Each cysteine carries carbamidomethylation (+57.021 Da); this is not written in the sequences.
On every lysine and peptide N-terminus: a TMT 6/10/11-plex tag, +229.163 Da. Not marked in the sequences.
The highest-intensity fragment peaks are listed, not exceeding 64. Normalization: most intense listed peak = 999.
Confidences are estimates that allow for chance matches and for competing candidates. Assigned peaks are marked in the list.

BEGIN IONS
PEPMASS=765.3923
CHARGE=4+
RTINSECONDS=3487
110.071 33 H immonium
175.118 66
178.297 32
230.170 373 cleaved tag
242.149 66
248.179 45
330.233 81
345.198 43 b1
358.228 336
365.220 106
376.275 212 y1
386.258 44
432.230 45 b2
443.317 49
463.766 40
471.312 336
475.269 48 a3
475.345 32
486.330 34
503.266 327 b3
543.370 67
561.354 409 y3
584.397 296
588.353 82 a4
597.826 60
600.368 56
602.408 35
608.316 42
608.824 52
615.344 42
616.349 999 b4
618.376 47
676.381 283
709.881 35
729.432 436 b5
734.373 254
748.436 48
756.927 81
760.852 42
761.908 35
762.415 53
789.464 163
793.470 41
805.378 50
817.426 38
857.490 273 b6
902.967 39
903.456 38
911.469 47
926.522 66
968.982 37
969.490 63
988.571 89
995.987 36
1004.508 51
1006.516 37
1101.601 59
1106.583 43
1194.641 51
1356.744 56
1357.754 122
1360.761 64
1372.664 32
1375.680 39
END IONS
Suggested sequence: DSALIQMADGNQSQLAM[+15.9949]NHLNGQK
Match confidence: 60%
Not ruled out: DSALIQM[+15.9949]ADGNQSQLAMNHLNGQK, probability 30%
Same sequence; the site is what is uncertain.

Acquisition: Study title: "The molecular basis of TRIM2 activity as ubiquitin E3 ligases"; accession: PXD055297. The study's record names Homo sapiens and Mus musculus. Sample details: method: TMT isobaric labelling, high pH reversed-phase fractionation, nanoLC-MS/MS DDA; fraction: fraction 11. The digesting enzyme was trypsin. The method of fragmentation was HCD.